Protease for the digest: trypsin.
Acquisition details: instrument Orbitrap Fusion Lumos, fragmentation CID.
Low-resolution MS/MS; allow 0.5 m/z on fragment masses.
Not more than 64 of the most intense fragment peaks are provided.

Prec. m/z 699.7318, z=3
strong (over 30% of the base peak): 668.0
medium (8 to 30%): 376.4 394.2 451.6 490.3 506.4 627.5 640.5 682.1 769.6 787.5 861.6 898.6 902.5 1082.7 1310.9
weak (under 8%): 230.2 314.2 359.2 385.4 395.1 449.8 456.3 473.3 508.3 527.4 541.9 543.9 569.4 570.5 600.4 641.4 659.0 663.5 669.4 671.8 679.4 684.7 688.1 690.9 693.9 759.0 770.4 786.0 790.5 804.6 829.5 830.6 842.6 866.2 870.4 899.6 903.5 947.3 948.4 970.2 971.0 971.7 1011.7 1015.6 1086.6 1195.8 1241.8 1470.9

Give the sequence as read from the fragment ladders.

For the precursor at m/z 699.7318 in charge state 3+, the neutral mass is 2096.174 Da.

The y ions, taken from the C-terminus, build up from water plus a proton (19.018):
y1 376.4: +357.4 = K(+229.16)
y2 490.3: +113.9 = N
y3 627.5: +137.2 = H
y4 787.5: +160.0 = C(+57.02)
y5 902.5: +115.0 = D
y6 1015.6: +113.1 = L/I
y7 1086.6: +71.0 = A
The whole peptide (MH+) lies 1010.6 above the last y ion, matching a stretch of undetermined residues

Beginning at a proton (1.007), read the b ions from the N-terminus:
b(n) 527.4: +526.4 = a mass that would fit C(+57.02) + H, after taking off the terminal +229.16
b(n) 640.5: +113.1 = L/I
b(n) 769.6: +129.1 = E
b(n) 898.6: +129.0 = E
b(n) 1011.7: +113.1 = L/I
b(n) 1082.7: +71.0 = A
b(n) 1195.8: +113.1 = L/I
b(n) 1310.9: +115.1 = D
b(n) 1470.9: +160.0 = C(+57.02)
Mass difference, last b ion to MH+ minus H2O: 608.3 = a stretch of undetermined residues

Result: [526.4 Da]LEELALDC[Carbamidomethyl]HNK[TMT6plex], incomplete where a mass is shown. Read L as L or I.

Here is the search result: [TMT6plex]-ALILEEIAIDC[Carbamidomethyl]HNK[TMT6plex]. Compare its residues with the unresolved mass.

- [TMT6plex]-ALI: calculated 526.368, observed 526.4
Whole peptide: calculated 2096.171 Da, measured 2096.174.

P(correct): 0.99
Peak annotations:
y3++: 314.2
y1: 376.4
y4++: 394.2
y5++: 451.6
y2: 490.3
b7++: 506.4
y6++: 508.3
b3: 527.4
b8++: 541.9
y7++: 543.9
y8++: 600.4
y3: 627.5
b4: 640.5
b4 isotope: 641.4
b5: 769.6
b5 isotope: 770.4
y11++: 786.0
y4: 787.5
b12++: 804.6
y12++: 842.6
b13++: 861.6
b6: 898.6
b6 isotope: 899.6
y5: 902.5
y5 isotope: 903.5
b7: 1011.7
y6: 1015.6
b8: 1082.7
y7: 1086.6
b9: 1195.8
b10: 1310.9
b11: 1470.9